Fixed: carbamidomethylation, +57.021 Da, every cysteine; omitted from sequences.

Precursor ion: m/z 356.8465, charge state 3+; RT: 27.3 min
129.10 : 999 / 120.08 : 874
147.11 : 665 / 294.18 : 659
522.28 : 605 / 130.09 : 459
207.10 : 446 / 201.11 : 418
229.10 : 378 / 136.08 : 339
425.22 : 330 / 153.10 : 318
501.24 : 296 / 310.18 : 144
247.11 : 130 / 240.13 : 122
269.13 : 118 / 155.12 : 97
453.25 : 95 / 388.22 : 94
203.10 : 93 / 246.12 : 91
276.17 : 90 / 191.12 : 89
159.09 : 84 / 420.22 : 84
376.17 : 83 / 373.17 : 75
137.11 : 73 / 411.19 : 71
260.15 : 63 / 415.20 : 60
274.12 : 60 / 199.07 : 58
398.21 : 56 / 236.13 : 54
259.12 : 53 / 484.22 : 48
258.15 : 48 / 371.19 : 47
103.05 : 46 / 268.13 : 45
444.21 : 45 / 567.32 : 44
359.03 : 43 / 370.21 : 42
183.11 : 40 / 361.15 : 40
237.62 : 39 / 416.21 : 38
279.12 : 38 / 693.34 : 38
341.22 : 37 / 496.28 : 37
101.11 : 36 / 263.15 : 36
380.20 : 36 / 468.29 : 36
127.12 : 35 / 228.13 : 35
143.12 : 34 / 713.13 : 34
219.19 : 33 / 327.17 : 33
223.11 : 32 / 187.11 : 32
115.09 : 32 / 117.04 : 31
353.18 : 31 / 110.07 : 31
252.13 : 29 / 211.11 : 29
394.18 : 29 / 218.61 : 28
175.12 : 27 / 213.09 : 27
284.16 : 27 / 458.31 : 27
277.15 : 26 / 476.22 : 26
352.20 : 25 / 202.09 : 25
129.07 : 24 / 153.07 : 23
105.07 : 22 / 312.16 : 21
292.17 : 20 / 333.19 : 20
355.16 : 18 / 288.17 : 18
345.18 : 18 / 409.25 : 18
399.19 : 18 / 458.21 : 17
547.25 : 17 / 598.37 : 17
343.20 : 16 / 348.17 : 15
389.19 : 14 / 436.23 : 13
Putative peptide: MKESAPMFK, firm
Explained intensity: 47%; Cleavages seen: 7 of 8; Observed mass: 1067.518 Da; Order not shown by the fragments: M1-K2
Explained peaks: 147.11 y1, 294.18 y2, 425.22 y3, 522.28 y4, 260.15 b2, 389.19 b3, 476.22 b4, 547.25 b5, 129.10 y1-H2O, 130.09 y1-NH3, 276.17 y2-H2O, 277.15 y2-NH3, 458.21 b4-H2O, 327.17 int(KES-H2O), 345.18 int(KES), 376.17 int(PMF), 101.11 imm(K), 120.08 imm(F)

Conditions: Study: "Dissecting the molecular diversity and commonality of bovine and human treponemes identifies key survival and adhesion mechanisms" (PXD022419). Sample conditions: material: cell pellet. Proteins were cut into peptides with trypsin. The spectra were recorded on Q Exactive.